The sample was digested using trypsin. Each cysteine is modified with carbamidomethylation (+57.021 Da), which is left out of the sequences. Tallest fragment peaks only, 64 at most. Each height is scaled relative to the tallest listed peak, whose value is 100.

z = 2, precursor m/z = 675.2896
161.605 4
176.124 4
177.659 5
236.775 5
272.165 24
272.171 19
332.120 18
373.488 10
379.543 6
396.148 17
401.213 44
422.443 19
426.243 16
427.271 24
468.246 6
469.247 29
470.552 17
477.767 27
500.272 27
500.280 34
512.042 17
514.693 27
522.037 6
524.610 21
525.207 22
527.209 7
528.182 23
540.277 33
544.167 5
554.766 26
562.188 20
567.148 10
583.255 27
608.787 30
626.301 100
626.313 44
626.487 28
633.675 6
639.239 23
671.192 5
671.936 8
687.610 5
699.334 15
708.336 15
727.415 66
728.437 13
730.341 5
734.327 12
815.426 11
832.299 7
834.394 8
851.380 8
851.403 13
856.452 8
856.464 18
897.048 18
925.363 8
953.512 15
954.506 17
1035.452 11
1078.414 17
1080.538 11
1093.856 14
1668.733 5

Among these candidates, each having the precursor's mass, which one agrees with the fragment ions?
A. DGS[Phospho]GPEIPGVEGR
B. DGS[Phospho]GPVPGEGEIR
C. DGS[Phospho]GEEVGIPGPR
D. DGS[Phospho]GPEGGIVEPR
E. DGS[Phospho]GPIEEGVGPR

D

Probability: 99%
Peak identities: {"272.171": "y(2)", "401.213": "y(3)", "500.280": "y(4)", "727.415": "y(7)", "856.452": "y(8)", "953.512": "y(9)", "1078.414": "b(11)", "468.246": "y(9)-H2O^2+", "540.277": "y(11)-H3PO4^2+", "396.148": "b(5)-H3PO4", "639.239": "b(8)-H3PO4", "832.299": "b(9)-H2O", "851.380": "b(10)-H3PO4", "626.301": "parent-H3PO4^2+"}